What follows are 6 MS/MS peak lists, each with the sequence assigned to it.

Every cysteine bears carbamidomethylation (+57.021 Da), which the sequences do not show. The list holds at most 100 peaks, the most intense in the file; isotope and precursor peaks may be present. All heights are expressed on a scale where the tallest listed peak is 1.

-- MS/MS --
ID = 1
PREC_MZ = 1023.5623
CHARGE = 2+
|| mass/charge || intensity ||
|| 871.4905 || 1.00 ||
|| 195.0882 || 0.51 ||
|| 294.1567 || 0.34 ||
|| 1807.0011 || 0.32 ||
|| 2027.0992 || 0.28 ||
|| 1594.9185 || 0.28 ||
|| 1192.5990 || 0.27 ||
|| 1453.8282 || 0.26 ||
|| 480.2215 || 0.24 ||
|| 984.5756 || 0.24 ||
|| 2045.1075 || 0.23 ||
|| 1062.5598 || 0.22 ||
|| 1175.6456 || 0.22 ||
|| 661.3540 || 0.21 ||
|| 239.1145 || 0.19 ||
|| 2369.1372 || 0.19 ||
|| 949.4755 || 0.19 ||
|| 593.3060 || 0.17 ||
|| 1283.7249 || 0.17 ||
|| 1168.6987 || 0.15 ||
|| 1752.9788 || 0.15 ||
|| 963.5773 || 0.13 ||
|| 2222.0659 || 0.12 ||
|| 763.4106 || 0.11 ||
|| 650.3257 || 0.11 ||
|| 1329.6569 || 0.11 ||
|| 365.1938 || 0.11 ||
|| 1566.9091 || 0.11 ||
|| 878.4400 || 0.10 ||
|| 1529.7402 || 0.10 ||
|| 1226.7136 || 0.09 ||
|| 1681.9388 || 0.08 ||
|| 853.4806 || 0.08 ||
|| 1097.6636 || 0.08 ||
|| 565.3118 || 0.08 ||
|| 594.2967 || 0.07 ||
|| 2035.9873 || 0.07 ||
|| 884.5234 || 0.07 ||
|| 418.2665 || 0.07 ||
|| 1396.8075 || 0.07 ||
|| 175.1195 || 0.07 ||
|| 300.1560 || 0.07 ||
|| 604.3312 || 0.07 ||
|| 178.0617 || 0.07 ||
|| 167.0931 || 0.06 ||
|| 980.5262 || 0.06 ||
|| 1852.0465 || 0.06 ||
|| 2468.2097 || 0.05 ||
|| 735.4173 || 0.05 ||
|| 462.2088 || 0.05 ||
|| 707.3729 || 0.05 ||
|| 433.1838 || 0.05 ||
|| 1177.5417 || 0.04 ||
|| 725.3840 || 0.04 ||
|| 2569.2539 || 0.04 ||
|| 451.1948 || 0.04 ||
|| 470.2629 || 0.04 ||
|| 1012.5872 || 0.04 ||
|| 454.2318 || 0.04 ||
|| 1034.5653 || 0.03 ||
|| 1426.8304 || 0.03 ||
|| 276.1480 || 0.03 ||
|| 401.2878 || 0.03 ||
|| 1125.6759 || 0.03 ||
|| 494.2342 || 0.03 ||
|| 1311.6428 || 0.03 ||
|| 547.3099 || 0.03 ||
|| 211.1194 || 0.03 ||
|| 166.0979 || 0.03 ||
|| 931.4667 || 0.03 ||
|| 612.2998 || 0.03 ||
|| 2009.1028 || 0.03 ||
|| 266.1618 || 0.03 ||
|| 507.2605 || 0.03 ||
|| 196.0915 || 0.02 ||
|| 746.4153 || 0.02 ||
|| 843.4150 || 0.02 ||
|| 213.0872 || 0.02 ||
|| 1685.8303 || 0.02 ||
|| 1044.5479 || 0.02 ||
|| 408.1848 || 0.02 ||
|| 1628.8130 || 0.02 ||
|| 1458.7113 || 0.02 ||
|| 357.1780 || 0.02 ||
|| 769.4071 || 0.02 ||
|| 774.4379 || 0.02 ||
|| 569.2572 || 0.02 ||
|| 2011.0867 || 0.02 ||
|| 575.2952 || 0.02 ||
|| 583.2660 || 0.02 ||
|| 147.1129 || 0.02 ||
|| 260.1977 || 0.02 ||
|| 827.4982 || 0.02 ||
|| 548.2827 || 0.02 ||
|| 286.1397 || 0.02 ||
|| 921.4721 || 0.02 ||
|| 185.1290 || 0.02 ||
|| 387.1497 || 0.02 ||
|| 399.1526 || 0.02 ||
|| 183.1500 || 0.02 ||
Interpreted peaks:
- y1, 147.11
- y2, 260.20
- y4, 418.27
- y5, 547.31
- y6, 604.33
- y7, 661.35
- y8, 774.44
- y9, 871.49
- y10, 984.58
- y11, 1097.66
- y12, 1168.70
- y13, 1283.72
- y14, 1396.81
- y15, 1453.83
- y16, 1566.91
- y17, 1681.94
- y18, 1752.98
- y19, 1852.05
- b2, 195.09
- b3, 294.16
- b4, 365.19
- b5, 480.22
- b6, 593.31
- b7, 650.33
- b8, 763.41
- b9, 878.44
- b10, 949.48
- b11, 1062.56
- b12, 1175.65
- y9-18, 853.48
- b3-18, 276.15
- b5-18, 462.21
- b6-18, 575.30
- b10-18, 931.47
- b11-18, 1044.55
- a2, 167.09
- a3, 266.16
- a6, 565.31
- a8, 735.42
- a11, 1034.57
- int(AI), 185.13
- int(VAD), 286.14
- int(ADL), 300.16
- int(ADLG), 357.18
- int(PIGGE), 454.23
- b2 isotope, 196.09
Putative peptide: GHVADLGLDAIIPIGGEGTLK
Confidence: 99%
Bond coverage: 18 of 20
From protein: ATP-dependent 6-phosphofructokinase (pfkA2, A0ABY3ZCT0)
Position in protein: 87-107

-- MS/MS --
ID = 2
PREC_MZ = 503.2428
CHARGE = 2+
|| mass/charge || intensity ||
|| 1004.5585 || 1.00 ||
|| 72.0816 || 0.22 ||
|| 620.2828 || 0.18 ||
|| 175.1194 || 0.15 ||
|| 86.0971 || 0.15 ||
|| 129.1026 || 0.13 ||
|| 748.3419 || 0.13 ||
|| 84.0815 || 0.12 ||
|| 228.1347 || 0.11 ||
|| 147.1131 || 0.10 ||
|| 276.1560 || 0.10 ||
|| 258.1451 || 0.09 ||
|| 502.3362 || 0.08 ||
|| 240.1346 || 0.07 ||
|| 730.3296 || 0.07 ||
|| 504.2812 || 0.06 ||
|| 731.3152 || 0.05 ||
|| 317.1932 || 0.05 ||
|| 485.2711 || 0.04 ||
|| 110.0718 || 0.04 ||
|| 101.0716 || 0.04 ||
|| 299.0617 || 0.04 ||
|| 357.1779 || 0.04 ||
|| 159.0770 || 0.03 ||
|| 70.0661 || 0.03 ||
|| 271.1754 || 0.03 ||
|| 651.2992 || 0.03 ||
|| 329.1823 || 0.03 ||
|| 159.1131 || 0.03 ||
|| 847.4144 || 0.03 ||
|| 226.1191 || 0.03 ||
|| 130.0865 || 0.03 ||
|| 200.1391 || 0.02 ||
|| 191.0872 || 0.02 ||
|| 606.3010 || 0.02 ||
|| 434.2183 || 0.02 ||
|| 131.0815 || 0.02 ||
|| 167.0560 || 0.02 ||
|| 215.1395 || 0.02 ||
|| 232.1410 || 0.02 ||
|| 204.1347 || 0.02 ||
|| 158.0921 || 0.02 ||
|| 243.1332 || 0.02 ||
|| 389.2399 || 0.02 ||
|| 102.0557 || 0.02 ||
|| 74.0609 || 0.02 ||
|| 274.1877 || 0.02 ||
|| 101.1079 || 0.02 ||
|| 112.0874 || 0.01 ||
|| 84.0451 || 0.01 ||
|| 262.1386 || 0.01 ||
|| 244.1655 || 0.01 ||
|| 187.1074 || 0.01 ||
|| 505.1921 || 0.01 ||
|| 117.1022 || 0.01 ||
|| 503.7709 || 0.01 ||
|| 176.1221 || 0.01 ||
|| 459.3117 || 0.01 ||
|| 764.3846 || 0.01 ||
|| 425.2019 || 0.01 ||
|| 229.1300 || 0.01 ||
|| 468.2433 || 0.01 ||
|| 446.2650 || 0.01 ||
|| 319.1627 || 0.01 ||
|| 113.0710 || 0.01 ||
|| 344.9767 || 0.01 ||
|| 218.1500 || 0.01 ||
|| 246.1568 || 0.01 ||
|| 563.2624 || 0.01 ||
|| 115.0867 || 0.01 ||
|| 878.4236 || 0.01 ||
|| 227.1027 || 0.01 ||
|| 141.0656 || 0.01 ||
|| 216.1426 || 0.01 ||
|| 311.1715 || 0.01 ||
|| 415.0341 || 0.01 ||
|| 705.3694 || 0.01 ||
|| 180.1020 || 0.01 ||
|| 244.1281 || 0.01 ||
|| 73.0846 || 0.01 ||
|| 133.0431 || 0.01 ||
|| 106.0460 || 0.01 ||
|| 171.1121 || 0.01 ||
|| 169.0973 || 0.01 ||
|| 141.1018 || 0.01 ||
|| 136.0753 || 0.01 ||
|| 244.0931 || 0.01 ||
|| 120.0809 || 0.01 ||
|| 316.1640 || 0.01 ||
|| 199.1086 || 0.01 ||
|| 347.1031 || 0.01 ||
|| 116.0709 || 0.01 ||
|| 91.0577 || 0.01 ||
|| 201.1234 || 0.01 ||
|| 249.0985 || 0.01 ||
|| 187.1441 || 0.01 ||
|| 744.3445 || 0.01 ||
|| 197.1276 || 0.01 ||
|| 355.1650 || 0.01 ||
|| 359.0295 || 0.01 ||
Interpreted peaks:
- y1, 175.12
- y2, 274.19
- y3, 434.22
- y4, 563.26
- y5, 620.28
- y6, 748.34
- y7, 847.41
- b2, 159.08
- b3, 258.15
- y1-17, 158.09
- y6-18, 730.33
- y6-17, 731.32
- b2-18, 141.07
- b3-18, 240.13
- a2, 131.08
- int(GEC), 347.10
- imm V, 72.08
- imm E-18, 84.05
- imm Q, 101.07
- imm E, 102.06
- imm R-17, 112.09
- imm C(cam), 133.04
- imm V isotope, 73.08
- y1 isotope, 176.12
Putative peptide: ASVQGECVR
Confidence: 99%
Bond coverage: 7 of 8
From protein: DUF177 domain-containing protein (SRIMR7_11270, A0ABY3YZK4)
Position in protein: 61-69

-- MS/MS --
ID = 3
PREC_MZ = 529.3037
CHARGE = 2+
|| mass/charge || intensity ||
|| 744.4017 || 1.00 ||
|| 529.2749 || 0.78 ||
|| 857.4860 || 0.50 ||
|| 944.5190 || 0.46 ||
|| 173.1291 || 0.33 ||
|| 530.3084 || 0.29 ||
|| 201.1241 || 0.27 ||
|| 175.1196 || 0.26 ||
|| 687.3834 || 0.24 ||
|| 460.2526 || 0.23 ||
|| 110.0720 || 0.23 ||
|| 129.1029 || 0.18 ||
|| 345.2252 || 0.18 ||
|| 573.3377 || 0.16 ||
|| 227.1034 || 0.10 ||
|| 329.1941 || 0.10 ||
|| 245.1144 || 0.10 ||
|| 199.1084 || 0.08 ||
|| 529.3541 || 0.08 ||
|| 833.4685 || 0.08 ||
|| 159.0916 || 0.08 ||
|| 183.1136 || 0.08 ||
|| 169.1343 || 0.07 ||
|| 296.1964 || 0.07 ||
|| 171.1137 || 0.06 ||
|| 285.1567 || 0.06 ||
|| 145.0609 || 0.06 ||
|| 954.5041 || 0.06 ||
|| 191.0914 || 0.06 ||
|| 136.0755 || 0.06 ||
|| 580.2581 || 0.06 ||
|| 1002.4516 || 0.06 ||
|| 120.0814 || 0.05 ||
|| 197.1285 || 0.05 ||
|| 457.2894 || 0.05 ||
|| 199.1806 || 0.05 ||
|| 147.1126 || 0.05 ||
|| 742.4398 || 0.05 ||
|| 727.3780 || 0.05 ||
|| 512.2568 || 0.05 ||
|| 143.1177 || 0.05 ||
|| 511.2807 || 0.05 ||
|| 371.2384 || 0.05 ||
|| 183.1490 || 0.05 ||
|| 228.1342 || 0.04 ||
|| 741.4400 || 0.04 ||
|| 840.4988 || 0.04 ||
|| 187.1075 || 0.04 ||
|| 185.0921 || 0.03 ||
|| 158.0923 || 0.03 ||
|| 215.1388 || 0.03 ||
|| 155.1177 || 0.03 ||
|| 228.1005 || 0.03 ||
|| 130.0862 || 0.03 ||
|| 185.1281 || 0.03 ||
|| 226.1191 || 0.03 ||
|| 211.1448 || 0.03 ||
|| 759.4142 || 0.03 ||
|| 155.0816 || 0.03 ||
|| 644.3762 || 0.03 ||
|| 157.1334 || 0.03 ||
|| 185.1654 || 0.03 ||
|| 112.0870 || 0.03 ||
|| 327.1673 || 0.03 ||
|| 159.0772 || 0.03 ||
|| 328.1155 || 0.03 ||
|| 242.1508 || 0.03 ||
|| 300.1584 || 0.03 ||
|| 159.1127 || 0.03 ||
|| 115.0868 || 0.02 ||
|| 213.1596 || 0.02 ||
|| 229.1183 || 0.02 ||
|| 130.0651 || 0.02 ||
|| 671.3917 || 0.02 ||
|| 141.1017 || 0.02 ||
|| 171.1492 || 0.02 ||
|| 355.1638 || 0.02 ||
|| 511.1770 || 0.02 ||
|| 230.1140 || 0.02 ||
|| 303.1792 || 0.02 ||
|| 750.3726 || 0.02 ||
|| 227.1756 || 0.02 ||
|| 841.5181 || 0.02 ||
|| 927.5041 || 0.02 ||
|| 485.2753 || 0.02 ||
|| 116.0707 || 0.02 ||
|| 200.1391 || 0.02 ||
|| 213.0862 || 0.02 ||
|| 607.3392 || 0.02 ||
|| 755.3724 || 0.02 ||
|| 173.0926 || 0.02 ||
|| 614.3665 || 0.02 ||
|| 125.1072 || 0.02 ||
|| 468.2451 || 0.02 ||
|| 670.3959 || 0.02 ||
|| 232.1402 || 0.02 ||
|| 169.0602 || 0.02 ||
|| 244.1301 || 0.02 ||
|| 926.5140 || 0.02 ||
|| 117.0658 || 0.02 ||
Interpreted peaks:
- y1, 175.12
- y3, 345.23
- y4, 460.25
- y5, 573.34
- y6, 687.38
- y7, 744.40
- y8, 857.49
- y9, 944.52
- b2, 201.12
- b5, 485.28
- y1-17, 158.09
- y7-17, 727.38
- y9-18, 926.51
- b2-18, 183.11
- b3-18, 296.20
- b5-17, 468.25
- a2, 173.13
- int(LG-28), 143.12
- int(LG), 171.11
- int(NL-28), 200.14
- int(NL), 228.13
- int(LD), 229.12
- int(LGN), 285.16
- int(LDA), 300.16
- imm R-17, 112.09
Putative peptide: LSLGNLDAVR
Confidence: 99%
Bond coverage: 8 of 9
From protein: GDP-mannose 4,6-dehydratase (gmd, A0ABY3YSY1)
Position in protein: 217-226

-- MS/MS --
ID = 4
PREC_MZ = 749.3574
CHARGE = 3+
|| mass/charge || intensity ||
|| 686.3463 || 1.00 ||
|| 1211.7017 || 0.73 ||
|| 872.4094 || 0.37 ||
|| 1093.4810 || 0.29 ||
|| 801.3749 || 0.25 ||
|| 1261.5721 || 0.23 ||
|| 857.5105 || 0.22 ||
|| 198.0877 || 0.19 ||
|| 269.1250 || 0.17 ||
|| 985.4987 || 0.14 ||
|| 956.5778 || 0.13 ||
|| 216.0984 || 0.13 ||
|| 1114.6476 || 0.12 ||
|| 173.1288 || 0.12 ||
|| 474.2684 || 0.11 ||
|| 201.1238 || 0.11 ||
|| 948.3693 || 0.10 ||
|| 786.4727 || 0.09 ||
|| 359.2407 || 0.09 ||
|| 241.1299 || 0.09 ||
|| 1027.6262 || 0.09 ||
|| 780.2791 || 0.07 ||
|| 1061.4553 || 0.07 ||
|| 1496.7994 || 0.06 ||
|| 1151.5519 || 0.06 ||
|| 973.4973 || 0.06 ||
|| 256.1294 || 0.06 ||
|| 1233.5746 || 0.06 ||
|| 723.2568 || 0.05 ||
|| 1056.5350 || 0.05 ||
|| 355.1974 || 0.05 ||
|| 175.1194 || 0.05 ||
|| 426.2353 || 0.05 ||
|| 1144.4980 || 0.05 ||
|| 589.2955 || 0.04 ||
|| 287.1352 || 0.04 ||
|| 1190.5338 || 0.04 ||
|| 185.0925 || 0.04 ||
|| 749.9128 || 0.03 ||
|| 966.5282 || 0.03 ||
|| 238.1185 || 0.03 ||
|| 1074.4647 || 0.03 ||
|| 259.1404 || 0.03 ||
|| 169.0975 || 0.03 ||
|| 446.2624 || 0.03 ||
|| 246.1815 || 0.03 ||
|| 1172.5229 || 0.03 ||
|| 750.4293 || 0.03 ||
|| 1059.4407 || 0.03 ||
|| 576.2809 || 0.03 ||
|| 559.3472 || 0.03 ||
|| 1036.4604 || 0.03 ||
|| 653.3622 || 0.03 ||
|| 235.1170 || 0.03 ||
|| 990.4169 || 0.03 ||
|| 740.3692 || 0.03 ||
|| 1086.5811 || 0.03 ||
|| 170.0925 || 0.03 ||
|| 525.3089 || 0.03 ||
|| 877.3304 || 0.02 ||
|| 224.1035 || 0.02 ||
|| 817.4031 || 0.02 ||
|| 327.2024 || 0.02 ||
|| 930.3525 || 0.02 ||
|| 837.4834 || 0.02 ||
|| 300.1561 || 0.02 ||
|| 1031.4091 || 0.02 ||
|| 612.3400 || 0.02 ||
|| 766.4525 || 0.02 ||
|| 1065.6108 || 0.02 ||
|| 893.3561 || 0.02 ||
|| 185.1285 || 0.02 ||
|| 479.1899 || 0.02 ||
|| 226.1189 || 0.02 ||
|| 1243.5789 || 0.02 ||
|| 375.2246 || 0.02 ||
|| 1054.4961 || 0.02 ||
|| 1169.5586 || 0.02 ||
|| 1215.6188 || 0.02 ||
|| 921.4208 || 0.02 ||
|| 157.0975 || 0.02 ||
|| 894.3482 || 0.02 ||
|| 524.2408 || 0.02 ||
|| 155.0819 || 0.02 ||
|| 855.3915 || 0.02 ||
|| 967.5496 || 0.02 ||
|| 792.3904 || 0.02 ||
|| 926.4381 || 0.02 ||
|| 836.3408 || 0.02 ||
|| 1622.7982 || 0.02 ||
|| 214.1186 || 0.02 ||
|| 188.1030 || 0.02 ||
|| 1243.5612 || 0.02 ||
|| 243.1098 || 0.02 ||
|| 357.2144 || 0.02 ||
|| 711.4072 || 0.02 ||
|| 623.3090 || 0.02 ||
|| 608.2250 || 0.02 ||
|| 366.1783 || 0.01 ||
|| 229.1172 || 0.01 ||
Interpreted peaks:
- y1, 175.12
- y3, 359.24
- y4, 474.27
- y5, 589.30
- y6, 686.35
- y7, 801.37
- y8, 872.41
- y9, 985.50
- y10, 1056.54
- b2, 201.12
- b7, 792.39
- b9, 1036.46
- b10, 1093.48
- b11, 1190.53
- b12, 1261.57
- y8-17, 855.39
- b11-18, 1172.52
- b12-18, 1243.56
- a2, 173.13
- a12, 1233.57
- int(GP), 155.08
- int(PA), 169.10
- int(AL), 185.13
- int(GPA), 226.12
- int(LAD), 300.16
- int(PHED), 479.19
- int(PHEDED), 723.26
Putative peptide: TVIPHEDEDGPALADPDDALR
Confidence: 99%
Bond coverage: 13 of 20
From protein: Pentachlorophenol 4-monooxygenase (pcpB3, A0ABY3YUB9)
Position in protein: 469-489

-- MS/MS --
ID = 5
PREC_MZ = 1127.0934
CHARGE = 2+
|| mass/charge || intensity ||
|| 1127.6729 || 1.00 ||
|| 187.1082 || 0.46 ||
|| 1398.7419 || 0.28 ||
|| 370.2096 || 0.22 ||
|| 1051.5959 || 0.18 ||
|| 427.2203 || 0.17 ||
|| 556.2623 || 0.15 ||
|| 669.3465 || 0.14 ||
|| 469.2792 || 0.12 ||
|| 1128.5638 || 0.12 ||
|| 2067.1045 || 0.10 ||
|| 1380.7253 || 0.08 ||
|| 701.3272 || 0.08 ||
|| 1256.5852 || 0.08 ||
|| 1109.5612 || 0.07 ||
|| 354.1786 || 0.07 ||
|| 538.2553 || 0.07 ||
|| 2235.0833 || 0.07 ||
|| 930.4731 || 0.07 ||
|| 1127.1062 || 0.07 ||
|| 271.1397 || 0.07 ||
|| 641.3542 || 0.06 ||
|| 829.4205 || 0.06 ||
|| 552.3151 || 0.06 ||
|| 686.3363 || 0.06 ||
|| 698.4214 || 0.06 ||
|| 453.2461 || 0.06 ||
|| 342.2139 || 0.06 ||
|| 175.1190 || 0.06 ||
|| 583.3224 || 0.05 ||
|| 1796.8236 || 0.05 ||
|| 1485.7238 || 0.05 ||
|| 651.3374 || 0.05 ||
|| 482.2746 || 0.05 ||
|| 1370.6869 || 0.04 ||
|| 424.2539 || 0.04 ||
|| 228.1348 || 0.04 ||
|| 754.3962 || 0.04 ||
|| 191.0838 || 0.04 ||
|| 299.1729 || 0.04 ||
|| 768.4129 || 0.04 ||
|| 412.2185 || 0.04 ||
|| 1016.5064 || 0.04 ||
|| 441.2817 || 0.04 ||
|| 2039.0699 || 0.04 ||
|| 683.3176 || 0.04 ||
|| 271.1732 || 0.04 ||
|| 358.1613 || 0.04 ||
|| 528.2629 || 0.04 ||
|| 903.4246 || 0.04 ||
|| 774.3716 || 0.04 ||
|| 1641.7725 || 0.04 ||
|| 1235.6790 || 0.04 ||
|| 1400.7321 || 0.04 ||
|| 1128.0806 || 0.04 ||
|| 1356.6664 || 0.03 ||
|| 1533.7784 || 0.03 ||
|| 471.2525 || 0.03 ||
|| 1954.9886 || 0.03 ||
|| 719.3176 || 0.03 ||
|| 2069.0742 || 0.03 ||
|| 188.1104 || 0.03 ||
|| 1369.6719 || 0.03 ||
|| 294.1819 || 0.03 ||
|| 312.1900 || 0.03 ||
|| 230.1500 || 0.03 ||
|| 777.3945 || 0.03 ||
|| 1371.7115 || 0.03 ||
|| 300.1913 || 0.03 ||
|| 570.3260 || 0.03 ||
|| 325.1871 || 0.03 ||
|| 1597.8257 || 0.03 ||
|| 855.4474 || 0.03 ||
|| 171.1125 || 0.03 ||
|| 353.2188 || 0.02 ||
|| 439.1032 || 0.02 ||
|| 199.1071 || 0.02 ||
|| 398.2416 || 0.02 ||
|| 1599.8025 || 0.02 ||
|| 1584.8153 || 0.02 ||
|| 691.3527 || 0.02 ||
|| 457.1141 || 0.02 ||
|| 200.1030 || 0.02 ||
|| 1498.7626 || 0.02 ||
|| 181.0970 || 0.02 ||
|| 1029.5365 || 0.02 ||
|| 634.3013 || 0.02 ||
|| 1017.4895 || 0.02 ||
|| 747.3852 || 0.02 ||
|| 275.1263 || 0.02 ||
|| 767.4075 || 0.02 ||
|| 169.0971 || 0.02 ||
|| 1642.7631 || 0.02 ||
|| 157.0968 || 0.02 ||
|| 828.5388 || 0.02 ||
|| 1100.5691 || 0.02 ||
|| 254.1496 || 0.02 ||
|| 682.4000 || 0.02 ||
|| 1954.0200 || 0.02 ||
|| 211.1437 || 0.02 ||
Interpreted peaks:
- y2, 187.11
- y3, 300.19
- y8, 855.45
- b2, 157.10
- b3, 228.13
- b4, 299.17
- b5, 370.21
- b6, 469.28
- b7, 570.33
- b8, 698.42
- b12, 1051.60
- b14, 1235.68
- b15, 1398.74
- y2-18, 169.10
- b7-18, 552.32
- b15-18, 1380.73
- a5, 342.21
- a6, 441.28
- int(GAA), 200.10
- int(GAAA), 271.14
- int(PTL-18), 294.18
- int(PTL), 312.19
- int(PGAQ), 354.18
- int(LDE), 358.16
- int(PTLD), 427.22
- int(PTLDE), 556.26
- int(PTLDEL), 669.35
- y2 isotope, 188.11
Putative peptide: VGAAAVTKPGAQPSYPTLDELPA
Confidence: 99%
Bond coverage: 12 of 22
From protein: Ribokinase (rbsK, A0ABY3Z6T1)
Position in protein: 282-304

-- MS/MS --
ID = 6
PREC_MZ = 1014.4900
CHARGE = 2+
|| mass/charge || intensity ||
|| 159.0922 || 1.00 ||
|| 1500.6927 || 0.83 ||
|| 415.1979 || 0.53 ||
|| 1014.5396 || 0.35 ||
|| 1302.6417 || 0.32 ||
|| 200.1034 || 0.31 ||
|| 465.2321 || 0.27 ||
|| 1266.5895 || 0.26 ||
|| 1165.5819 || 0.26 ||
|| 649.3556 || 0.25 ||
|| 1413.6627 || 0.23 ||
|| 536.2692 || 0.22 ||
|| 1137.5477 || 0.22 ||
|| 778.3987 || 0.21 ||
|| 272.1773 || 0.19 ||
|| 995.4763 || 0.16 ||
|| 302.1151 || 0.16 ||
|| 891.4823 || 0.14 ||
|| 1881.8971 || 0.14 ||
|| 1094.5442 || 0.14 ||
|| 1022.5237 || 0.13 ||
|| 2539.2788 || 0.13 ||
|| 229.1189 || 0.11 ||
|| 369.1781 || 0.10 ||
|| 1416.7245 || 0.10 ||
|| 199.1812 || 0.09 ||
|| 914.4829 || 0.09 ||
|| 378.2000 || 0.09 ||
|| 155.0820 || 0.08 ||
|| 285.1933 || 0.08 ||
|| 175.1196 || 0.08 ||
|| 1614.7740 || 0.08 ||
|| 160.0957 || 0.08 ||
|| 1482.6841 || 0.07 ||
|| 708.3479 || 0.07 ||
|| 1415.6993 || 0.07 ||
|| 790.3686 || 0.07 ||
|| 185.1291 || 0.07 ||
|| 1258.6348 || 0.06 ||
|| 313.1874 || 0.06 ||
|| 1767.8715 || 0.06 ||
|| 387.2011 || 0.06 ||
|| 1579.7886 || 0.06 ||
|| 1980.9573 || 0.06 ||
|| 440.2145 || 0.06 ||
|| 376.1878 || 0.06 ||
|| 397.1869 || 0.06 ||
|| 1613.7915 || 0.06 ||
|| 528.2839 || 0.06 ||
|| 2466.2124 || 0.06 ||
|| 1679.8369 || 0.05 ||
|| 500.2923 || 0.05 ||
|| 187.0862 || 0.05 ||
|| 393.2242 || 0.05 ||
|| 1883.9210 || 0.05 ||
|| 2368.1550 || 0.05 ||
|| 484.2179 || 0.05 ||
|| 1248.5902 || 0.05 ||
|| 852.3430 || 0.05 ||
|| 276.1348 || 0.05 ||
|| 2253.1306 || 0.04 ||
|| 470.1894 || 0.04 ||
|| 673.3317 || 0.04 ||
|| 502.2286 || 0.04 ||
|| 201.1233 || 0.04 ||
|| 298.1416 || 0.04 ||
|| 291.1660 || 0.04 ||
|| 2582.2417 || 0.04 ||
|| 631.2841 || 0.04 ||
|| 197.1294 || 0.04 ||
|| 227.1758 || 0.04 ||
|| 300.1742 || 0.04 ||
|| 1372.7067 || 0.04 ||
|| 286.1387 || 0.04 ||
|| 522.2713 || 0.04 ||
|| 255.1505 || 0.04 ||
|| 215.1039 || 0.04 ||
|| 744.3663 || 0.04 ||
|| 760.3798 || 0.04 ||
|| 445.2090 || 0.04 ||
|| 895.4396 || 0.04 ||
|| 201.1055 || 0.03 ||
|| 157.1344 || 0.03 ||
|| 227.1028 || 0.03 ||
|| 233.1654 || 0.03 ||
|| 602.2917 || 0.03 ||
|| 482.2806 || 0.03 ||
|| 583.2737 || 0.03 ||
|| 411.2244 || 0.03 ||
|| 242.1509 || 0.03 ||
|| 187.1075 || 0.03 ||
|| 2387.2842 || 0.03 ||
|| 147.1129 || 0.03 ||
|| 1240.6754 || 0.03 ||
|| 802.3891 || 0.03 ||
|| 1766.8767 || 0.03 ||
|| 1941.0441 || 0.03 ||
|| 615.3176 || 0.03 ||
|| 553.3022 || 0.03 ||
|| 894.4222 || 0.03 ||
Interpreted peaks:
- y1, 147.11
- y3, 291.17
- y4, 378.20
- y5, 465.23
- y6, 536.27
- y7, 649.36
- y8, 778.40
- y9, 891.48
- y10, 1022.52
- y11, 1137.55
- y12, 1266.59
- y13, 1413.66
- y14, 1500.69
- y15, 1613.79
- b2, 229.12
- b3, 415.20
- b4, 528.28
- b5, 615.32
- y8-18, 760.38
- y12-18, 1248.59
- y14-18, 1482.68
- b3-18, 397.19
- b6-18, 744.37
- a2, 201.12
- a3, 387.20
- a4, 500.29
- int(LA-28), 157.13
- int(LA), 185.13
- int(WI-28), 272.18
- int(WI), 300.17
- int(DW), 302.12
- int(DWIS), 502.23
- imm W, 159.09
- imm W isotope, 160.10
Putative peptide: IDWISFEDMLELASSGSK
Confidence: 99%
Bond coverage: 15 of 17
From protein: Aspartokinase (ask1, A0ABY3Z3I3)
Position in protein: 193-210

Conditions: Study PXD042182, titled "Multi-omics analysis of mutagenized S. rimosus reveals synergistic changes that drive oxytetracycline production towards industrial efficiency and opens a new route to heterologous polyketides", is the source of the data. The sample comes from Streptomyces rimosus subsp. rimosus. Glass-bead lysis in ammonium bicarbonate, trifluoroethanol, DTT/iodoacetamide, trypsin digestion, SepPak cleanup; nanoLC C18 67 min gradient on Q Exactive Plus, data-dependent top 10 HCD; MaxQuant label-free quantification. The protein sample was treated with trypsin for digestion. Fragment m/z values are singly charged equivalents where a charge could be assigned, and as recorded otherwise.